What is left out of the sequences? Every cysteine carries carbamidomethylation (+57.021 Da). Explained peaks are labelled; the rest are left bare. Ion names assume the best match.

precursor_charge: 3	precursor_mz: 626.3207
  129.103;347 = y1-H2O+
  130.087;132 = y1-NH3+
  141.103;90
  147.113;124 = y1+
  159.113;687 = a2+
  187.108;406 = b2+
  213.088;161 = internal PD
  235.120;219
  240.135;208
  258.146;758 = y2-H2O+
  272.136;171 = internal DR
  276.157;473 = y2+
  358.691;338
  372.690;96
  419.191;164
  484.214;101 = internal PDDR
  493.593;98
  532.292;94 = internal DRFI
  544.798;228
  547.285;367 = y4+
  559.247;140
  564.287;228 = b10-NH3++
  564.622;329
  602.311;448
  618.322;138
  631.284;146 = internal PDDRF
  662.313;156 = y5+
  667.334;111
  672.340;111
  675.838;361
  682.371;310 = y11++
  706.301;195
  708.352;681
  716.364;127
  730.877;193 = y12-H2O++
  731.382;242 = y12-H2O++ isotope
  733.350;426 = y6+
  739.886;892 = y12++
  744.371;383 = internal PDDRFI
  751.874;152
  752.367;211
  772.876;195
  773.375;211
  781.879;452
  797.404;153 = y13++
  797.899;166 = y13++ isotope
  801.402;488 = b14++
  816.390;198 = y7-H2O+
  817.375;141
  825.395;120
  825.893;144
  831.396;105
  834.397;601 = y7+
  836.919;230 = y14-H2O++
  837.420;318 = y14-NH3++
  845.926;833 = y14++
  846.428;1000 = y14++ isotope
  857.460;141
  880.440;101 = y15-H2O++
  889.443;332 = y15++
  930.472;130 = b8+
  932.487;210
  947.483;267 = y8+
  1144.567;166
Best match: VSPDDRFILTADRDEK (confident, 99%)
Mods: none; Elemental formula: C80H129N23O29; Theoretical neutral mass: 1875.9327 Da; Precursor error: +4.1 ppm; Species: Homo sapiens

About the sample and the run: Organism(s): Homo sapiens. Precursors were fragmented using HCD.